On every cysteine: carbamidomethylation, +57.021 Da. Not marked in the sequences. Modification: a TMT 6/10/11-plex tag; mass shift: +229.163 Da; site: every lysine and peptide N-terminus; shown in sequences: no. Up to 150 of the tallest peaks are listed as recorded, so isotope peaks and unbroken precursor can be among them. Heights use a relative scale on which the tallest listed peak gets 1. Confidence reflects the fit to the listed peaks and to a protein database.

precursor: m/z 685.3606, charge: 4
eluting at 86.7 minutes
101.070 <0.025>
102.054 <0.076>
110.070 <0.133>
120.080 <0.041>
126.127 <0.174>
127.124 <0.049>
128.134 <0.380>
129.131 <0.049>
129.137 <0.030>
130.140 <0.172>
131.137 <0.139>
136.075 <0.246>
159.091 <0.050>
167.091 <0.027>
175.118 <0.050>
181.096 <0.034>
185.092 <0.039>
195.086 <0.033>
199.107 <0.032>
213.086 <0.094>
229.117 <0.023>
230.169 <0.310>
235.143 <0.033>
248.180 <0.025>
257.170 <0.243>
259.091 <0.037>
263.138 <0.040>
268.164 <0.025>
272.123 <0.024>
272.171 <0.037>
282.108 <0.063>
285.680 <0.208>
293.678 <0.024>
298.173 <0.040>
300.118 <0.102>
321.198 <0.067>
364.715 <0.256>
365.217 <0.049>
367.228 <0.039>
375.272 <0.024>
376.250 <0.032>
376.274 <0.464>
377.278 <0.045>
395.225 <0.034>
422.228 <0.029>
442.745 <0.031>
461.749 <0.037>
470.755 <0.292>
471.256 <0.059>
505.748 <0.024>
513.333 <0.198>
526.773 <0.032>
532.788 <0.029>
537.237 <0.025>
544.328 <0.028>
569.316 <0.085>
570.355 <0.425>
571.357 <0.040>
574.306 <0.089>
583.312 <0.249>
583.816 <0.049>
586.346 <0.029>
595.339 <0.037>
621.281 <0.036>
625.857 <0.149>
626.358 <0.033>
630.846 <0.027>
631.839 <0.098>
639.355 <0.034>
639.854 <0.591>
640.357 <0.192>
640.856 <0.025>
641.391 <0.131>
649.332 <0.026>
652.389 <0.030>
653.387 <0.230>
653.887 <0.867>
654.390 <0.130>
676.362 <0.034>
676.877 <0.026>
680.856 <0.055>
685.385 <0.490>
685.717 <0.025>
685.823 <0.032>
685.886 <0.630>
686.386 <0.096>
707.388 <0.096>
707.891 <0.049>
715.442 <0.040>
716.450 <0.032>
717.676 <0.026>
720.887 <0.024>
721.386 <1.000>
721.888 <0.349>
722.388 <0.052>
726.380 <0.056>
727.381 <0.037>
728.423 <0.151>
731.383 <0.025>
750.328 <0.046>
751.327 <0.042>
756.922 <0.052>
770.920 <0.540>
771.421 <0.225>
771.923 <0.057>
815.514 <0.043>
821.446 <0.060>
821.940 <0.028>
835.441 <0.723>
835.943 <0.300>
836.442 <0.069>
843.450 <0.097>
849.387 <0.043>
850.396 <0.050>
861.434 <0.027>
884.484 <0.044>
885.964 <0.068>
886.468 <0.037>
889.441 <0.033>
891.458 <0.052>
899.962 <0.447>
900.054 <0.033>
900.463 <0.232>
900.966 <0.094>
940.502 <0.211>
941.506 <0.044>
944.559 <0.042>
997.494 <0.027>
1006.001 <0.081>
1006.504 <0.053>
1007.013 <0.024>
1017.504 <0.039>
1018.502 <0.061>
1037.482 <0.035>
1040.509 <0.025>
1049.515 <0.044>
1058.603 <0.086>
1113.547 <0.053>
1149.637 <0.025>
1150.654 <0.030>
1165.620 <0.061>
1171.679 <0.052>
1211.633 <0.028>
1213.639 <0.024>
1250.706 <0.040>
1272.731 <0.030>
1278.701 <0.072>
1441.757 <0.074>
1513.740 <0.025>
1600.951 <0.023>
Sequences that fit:
1. AERPAFYTIYVEEPDSAGHK	0.99
Chemical formula: C119[13C]8H190N28[15N]2O37
Calculated monoisotopic mass: 2737.4117 Da
Error: +0.6 ppm
Matched intensity: 69%
Bonds covered: 14 of 19
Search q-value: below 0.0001
From protein: Ectonucleotide pyrophosphatase/phosphodiesterase family member 3 (ENPP3, A0ABI7XG65)
Taxon: Felis catus
Peak annotations: {"102.05": "E immonium", "110.07": "H immonium", "120.08": "F immonium", "126.13": "reporter", "127.12": "reporter", "128.13": "reporter", "129.13": "reporter", "129.14": "reporter", "130.14": "reporter", "131.14": "reporter", "136.08": "Y immonium", "167.09": "int. GH-CO", "185.09": "int. PD-CO", "195.09": "int. GH", "213.09": "int. PD", "229.12": "int. VE", "230.17": "tag ion", "235.14": "int. YV-CO", "257.17": "y2 2+", "259.09": "int. EE", "263.14": "int. YV", "282.11": "int. PDS-H2O", "285.68": "y3 2+", "293.68": "b3 2+", "300.12": "int. PDS", "321.20": "y4 2+", "364.72": "y5 2+", "365.22": "y5 2+ M+1", "376.27": "y1", "377.28": "y1 M+1", "422.23": "y6 2+", "442.75": "b6-NH3 2+", "461.75": "y7-H2O 2+", "470.76": "y7 2+", "471.26": "y7 2+ M+1", "513.33": "y2", "532.79": "b7 2+", "570.36": "y3", "571.36": "y3 M+1", "574.31": "b8-H2O 2+", "583.31": "b8 2+", "583.82": "b8 2+ M+1", "586.35": "b3", "630.85": "b9-H2O 2+", "639.85": "b9 2+", "640.36": "b9 2+ M+1", "640.86": "b9 2+ M+2", "641.39": "y4", "649.33": "y10 2+", "680.86": "precursor-H2O 4+", "721.39": "b10 2+", "721.89": "b10 2+ M+1", "722.39": "b10 2+ M+2", "728.42": "y5", "770.92": "b11 2+", "771.42": "b11 2+ M+1", "771.92": "b11 2+ M+2", "835.44": "b12 2+", "835.94": "b12 2+ M+1", "836.44": "b12 2+ M+2", "843.45": "y6", "884.48": "b6-NH3", "899.96": "b13 2+", "900.46": "b13 2+ M+1", "900.97": "b13 2+ M+2", "940.50": "y7", "941.51": "y7 M+1", "997.49": "b15-NH3 2+", "1006.00": "b15 2+", "1006.50": "b15 2+ M+1", "1007.01": "b15 2+ M+2", "1040.51": "b16-H2O 2+", "1049.52": "b16 2+", "1113.55": "b18 2+", "1165.62": "b8", "1250.71": "a9", "1278.70": "b9", "1441.76": "b10"}

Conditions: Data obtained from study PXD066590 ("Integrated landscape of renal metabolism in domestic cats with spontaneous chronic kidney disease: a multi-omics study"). The sample originates from Felis catus. Proteolysis: trypsin. The instrument was Orbitrap Fusion Lumos.